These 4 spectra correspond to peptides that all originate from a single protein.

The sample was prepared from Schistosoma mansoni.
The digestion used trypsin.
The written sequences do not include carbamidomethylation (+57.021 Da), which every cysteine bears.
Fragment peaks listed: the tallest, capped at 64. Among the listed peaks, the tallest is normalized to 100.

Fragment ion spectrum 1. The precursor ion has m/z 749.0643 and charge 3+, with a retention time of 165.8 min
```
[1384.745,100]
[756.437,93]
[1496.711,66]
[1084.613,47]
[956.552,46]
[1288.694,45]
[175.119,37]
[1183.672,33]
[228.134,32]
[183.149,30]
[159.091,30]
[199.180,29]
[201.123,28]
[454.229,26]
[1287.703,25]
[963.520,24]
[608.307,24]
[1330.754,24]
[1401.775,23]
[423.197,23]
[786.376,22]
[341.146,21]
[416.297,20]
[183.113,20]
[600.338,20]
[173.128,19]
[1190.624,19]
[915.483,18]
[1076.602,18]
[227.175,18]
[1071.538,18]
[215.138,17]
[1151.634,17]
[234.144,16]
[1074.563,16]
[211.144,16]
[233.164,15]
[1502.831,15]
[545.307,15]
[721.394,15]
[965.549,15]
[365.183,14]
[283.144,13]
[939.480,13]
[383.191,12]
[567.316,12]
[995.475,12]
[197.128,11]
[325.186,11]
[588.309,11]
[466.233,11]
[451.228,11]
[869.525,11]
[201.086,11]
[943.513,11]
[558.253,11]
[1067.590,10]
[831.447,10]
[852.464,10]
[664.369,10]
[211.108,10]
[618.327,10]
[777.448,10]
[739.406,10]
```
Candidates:
1) LNAESDLTAFVQSLPQDIKR (confidence 99%)
Fragment annotation:
y1+: 175.119
b2-NH3+: 211.108
b2+: 228.134
int. PQD: 341.146
y3+: 416.297
int. LPQD: 454.229
y6-NH3+: 739.406
y6+: 756.437
y7+: 869.525
y8+: 956.552
y9-NH3+: 1067.590
y9+: 1084.613
y10+: 1183.672
y11+: 1330.754
y12-NH3+: 1384.745
y12+: 1401.775
y13+: 1502.831

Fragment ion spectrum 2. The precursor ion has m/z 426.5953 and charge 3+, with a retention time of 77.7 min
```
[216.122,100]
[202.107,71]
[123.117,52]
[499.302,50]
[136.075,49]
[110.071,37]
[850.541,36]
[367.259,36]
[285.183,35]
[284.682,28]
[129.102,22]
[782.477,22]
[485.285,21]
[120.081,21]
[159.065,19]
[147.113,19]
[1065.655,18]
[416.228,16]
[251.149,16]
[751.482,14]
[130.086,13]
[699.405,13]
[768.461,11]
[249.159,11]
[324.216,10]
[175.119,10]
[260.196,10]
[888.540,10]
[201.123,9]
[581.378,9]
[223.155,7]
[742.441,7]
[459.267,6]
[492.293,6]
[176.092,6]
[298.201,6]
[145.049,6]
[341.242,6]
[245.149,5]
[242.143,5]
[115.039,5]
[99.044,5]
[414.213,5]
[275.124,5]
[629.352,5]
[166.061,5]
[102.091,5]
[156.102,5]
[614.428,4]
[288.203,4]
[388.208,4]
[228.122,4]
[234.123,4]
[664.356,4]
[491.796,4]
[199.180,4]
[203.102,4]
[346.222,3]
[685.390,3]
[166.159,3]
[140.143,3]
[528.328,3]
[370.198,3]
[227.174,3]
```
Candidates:
1) LYLHHLLQIK (confidence 99%)
Fragment annotation:
Imm-H: 110.071
y1-H2O+: 129.102
y1-NH3+: 130.086
Imm-Y: 136.075
y1+: 147.113
a2+: 249.159
y2+: 260.196
y5+: 614.428
b5+: 664.356
y6+: 751.482
y7+: 888.540

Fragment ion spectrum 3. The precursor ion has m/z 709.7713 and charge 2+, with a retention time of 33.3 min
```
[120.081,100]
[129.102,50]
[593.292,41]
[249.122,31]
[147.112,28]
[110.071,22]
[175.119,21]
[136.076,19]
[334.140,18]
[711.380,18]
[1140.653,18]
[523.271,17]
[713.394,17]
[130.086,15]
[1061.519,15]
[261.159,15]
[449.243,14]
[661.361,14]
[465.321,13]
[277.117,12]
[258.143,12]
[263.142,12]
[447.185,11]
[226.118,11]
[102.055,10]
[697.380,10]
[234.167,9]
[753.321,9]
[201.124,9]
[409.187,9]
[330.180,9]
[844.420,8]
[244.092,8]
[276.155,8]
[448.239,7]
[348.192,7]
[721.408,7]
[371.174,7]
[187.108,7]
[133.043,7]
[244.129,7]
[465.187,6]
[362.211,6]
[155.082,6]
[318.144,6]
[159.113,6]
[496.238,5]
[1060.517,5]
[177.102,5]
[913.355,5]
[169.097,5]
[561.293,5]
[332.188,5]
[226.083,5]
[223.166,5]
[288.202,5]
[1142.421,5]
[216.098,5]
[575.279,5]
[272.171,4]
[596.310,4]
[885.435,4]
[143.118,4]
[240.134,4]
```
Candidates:
1) FENDCCPGYEK (confidence 99%)
Fragment annotation:
Imm-E: 102.055
Imm-F: 120.081
y1-H2O+: 129.102
y1-NH3+: 130.086
Imm-C(cam): 133.043
Imm-Y: 136.076
y1+: 147.112
a2+: 249.122
y2-H2O+: 258.143
y2+: 276.155
b2+: 277.117
int. PGY: 318.144
int. PGYE: 447.185
y4+: 496.238
y5-H2O+: 575.279
y5+: 593.292
y6+: 753.321
y7+: 913.355
y9+: 1142.421

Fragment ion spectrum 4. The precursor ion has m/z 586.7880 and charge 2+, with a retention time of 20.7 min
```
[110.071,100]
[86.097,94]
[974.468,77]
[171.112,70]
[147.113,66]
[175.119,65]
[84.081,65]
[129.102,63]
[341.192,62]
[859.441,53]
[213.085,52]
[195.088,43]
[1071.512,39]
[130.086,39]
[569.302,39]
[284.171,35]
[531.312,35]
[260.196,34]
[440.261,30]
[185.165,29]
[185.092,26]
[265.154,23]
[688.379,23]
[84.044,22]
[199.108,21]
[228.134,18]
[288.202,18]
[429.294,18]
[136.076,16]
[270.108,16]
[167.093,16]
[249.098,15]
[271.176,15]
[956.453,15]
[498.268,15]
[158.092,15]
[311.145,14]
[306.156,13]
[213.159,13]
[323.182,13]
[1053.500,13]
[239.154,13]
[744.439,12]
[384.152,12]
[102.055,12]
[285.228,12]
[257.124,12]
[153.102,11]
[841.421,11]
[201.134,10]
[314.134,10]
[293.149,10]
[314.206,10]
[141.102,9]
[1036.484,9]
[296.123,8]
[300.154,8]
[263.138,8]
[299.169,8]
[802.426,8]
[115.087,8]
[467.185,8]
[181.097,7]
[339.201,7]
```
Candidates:
1) TPDGNTFVGHK (confidence 99%)
Fragment annotation:
Imm-K-NH3: 84.081
Imm-H: 110.071
y1-H2O+: 129.102
y1-NH3+: 130.086
y1+: 147.113
int. GH-CO: 167.093
a2+: 171.112
b2-H2O+: 181.097
int. PD-CO: 185.092
int. GH: 195.088
b2+: 199.108
int. PD: 213.085
int. PDG: 270.108
y2+: 284.171
b3-H2O+: 296.123
b3+: 314.134
y3-H2O+: 323.182
y3+: 341.192
int. PDGN: 384.152
y4+: 440.261
b5-H2O+: 467.185
y6+: 688.379
y7+: 802.426
y8+: 859.441
y9-H2O+: 956.453
y9+: 974.468
y10+: 1071.512

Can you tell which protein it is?
Transforming growth factor-beta-induced protein ig-h3 (A0A3Q0KT37).

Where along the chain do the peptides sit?
FENDCCPGYEK (64-74), LNAESDLTAFVQSLPQDIKR (228-247), LYLHHLLQIK (428-437), TPDGNTFVGHK (621-631).

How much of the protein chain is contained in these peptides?
Coverage by residue: 52 of 667 (8%).